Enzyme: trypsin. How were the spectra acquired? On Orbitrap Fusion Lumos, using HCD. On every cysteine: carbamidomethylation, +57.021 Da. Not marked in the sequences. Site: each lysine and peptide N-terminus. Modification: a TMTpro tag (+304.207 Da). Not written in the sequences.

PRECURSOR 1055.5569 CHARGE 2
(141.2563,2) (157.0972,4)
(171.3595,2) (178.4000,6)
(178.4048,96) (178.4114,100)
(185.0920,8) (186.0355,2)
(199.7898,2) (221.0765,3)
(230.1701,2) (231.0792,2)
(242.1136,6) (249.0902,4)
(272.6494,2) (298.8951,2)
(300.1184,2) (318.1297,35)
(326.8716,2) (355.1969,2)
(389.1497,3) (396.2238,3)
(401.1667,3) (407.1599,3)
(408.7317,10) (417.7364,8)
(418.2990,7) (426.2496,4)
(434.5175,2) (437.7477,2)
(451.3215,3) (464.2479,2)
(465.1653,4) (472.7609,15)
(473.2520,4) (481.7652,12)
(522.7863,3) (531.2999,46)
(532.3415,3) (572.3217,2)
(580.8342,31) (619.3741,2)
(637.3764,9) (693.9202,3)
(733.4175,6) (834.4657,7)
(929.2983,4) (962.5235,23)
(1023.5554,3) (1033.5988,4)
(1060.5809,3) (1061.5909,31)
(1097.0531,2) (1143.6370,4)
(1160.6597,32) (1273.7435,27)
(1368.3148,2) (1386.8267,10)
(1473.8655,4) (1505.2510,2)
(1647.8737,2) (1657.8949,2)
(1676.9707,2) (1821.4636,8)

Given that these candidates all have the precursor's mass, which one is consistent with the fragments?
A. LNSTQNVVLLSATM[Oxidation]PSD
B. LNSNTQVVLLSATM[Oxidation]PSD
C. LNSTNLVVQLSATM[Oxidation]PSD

B, i.e. LNSNTQVVLLSATM[Oxidation]PSD. b and y ions matched: 12 for A, 14 for B and 10 for C.

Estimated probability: 0.99
Peak annotations: 318.1297: y3 | 1160.6597: b8 | 1061.5909: b7 | 1273.7435: b9 | 962.5235: b6 | 1386.8267: b10 | 834.4657: b5 | 418.2990: b1 | 733.4175: b4 | 1143.6370: b8-NH3 | 1033.5988: a7 | 465.1653: y4 | 1473.8655: b11 | 532.3415: b2 | 221.0765: y2 | 407.1599: internal SATM[Oxidation] | 401.1667: y4-CH4SO | 1023.5554: precursor-CH4SO^2 | 619.3741: b3 | 300.1184: y3-H2O